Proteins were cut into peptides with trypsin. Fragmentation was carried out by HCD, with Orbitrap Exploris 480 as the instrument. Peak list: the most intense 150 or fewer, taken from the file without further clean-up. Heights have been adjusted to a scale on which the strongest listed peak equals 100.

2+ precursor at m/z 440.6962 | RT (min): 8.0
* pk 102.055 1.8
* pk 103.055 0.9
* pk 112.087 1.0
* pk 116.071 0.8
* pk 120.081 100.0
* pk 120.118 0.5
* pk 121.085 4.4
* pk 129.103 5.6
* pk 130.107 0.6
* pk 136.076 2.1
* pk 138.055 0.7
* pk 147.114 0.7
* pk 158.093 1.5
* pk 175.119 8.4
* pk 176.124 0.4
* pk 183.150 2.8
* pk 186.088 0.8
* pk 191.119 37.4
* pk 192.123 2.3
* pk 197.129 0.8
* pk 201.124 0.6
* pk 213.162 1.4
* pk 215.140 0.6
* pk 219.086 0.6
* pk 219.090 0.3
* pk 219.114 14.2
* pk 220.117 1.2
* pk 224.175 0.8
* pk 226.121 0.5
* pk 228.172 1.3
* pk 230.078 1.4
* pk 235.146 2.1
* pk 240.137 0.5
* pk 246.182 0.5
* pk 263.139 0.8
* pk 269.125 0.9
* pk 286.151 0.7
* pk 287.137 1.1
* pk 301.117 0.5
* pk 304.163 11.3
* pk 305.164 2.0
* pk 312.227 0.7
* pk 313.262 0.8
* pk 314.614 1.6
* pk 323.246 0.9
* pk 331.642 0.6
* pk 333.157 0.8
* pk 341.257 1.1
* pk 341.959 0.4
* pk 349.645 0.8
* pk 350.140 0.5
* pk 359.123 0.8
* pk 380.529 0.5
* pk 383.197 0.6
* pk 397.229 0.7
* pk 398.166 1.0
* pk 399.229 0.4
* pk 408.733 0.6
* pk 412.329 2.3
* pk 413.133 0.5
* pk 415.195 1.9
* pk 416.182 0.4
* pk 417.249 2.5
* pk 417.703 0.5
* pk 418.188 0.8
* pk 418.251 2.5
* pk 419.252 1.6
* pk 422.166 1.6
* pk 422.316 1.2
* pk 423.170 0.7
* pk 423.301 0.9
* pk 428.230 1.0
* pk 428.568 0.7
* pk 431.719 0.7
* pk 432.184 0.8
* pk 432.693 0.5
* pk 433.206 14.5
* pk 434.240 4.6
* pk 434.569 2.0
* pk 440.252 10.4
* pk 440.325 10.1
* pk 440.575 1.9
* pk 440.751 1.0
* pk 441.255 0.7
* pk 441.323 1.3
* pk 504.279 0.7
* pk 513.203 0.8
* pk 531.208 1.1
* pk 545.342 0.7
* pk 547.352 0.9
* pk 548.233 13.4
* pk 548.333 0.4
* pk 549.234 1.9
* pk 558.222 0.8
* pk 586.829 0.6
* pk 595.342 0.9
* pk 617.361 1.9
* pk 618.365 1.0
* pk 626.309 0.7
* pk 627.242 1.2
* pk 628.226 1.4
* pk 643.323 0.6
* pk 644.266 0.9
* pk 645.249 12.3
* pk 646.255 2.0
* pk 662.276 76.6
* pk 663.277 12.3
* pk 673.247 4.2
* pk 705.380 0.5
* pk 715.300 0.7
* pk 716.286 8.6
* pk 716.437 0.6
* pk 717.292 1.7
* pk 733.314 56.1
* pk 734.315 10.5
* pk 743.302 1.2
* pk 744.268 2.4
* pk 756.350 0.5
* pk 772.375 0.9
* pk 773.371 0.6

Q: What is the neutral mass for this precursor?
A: Take the m/z, subtract 1.00728, multiply what remains by 2, and you get 879.378 Da.

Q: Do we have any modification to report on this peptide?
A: Negative.

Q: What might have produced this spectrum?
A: FANDEER
Chance of being right: 99%

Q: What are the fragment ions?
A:
imm E 102.055
imm R-NH3 112.087
imm F 120.081
imm F M+1 121.085
y1-NH3 158.093
y1 175.119
y1 M+1 176.124
int AN 186.088
a2 191.119
a2 M+1 192.123
b2 219.114
b2 M+1 220.117
int ND 230.078
y2-H2O 286.151
y2-NH3 287.137
int AND 301.117
y2 304.163
y2 M+1 305.164
y5++ 331.642
b3 333.157
int NDE 359.123
y3-H2O 415.195
y3-NH3 416.182
prec-NH3++ 432.184
y3 433.206
y4-NH3 531.208
y4 548.233
y4 M+1 549.234
y5-H2O 644.266
y5-NH3 645.249
y5-NH3 M+1 646.255
y5 662.276
y5 M+1 663.277
y6-H2O 715.300
y6-NH3 716.286
y6-NH3 M+1 717.292
y6 733.314
y6 M+1 734.315

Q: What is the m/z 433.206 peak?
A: The signal at m/z 433.206 corresponds to y3, namely the last 3 residues (EER), charge 1+.

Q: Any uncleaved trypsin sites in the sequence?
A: No.